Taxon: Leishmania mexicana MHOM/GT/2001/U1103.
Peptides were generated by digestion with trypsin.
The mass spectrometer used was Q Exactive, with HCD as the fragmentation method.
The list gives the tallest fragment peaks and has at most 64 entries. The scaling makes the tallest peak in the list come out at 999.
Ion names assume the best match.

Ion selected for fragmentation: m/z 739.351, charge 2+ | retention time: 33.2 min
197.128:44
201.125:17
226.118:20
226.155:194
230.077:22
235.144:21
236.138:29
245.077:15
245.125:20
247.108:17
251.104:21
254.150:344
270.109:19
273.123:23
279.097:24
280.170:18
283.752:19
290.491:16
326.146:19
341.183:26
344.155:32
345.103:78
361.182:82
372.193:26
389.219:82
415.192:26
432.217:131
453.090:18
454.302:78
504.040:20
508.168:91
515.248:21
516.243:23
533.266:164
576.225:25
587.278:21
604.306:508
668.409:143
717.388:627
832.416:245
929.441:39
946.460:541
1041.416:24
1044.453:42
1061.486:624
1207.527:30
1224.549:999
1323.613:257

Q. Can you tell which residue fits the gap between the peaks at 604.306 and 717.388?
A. A residue mass of 113.084, that of leucine or isoleucine (L/I), matches the observed gap of 113.082.

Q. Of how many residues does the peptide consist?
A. Its length is 14 residues.

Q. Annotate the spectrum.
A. {"y3": 361.182, "y4": 432.217, "y5": 533.266, "y6": 604.306, "y7": 717.388, "y8": 832.416, "y9": 946.460, "y10": 1061.486, "y11": 1224.549, "y12": 1323.613, "b3": 254.150, "y3-NH3": 344.155, "y4-NH3": 415.192, "y5-NH3": 516.243, "y6-NH3": 587.278, "y10-NH3": 1044.453, "y11-NH3": 1207.527, "b3-H2O": 236.138, "a3": 226.155, "internal-PV": 197.128, "internal-DN": 230.077, "internal-YD-CO": 251.104, "internal-YD": 279.097, "internal-DND": 345.103, "internal-YDND": 508.168}

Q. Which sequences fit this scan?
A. GPVYDNDIATAGER (0.99)